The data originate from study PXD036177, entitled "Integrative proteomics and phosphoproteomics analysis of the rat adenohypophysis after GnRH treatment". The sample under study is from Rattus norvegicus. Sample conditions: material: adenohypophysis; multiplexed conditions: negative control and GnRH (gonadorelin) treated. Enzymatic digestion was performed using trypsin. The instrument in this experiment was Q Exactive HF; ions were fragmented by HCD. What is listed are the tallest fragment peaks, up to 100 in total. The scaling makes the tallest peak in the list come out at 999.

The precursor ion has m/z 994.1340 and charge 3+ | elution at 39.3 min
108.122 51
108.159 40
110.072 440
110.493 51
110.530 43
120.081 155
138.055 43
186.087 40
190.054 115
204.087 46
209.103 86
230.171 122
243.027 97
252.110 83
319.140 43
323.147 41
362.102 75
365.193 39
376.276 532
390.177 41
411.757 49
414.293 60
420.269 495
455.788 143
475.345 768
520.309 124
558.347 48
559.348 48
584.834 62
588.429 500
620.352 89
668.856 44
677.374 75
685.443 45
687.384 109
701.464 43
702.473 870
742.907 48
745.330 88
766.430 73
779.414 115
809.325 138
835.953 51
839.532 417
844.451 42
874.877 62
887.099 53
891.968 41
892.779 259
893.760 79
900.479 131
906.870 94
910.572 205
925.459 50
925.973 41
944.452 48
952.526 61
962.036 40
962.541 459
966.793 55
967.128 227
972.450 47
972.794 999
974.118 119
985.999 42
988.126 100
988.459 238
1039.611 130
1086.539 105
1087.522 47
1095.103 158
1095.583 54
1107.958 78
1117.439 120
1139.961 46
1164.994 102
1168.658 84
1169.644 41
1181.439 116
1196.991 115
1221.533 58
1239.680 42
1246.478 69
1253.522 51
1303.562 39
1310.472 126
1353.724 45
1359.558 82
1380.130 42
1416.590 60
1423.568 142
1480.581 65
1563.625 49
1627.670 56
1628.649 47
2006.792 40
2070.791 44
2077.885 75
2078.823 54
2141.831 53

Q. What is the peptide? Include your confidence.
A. [Acetyl]-M[Oxidation]DGYQRPC[Carbamidomethyl]DEIGFNAEEAHNIVK[TMT6plex]
Confidence: 99%
Also possible: none

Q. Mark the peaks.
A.
| m/z | ion |
|---|---|
| 110.072 | H immonium |
| 120.081 | F immonium |
| 186.087 | internal NA |
| 190.054 | b(1) |
| 209.103 | internal AH |
| 230.171 | cleaved tag |
| 252.110 | internal HN |
| 319.140 | internal GFN |
| 323.147 | internal AHN |
| 362.102 | b(3) |
| 365.193 | internal HNI |
| 376.276 | y(1) |
| 390.177 | internal GFNA |
| 411.757 | y(5)-NH3²⁺ |
| 420.269 | y(5)²⁺ |
| 455.788 | y(6)²⁺ |
| 475.345 | y(2) |
| 520.309 | y(7)²⁺ |
| 584.834 | y(8)²⁺ |
| 588.429 | y(3) |
| 620.352 | y(9)²⁺ |
| 668.856 | y(10)-NH3²⁺ |
| 677.374 | y(10)²⁺ |
| 685.443 | y(4)-NH3 |
| 702.473 | y(4) |
| 745.330 | b(6)-CH4SO |
| 779.414 | y(12)²⁺ |
| 809.325 | b(6) |
| 835.953 | y(13)²⁺ |
| 839.532 | y(5) |
| 891.968 | y(14)-NH3²⁺ |
| 892.779 | y(21)³⁺ |
| 900.479 | y(14)²⁺ |
| 906.870 | b(15)²⁺ |
| 910.572 | y(6) |
| 972.794 | precursor-CH4SO³⁺ |
| 988.126 | precursor-H2O³⁺ |
| 988.459 | precursor-NH3³⁺ |
| 1039.611 | y(7) |
| 1086.539 | y(17)²⁺ |
| 1117.439 | b(9)-CH4SO |
| 1139.961 | b(19)²⁺ |
| 1168.658 | y(8) |
| 1181.439 | b(9) |
| 1196.991 | b(20)²⁺ |
| 1239.680 | y(9) |
| 1246.478 | b(10)-CH4SO |
| 1253.522 | b(21)²⁺ |
| 1310.472 | b(10) |
| 1353.724 | y(10) |
| 1359.558 | b(11)-CH4SO |
| 1416.590 | b(12)-CH4SO |
| 1423.568 | b(11) |
| 1480.581 | b(12) |
| 1627.670 | b(13) |
| 2070.791 | b(17) |
| 2141.831 | b(18) |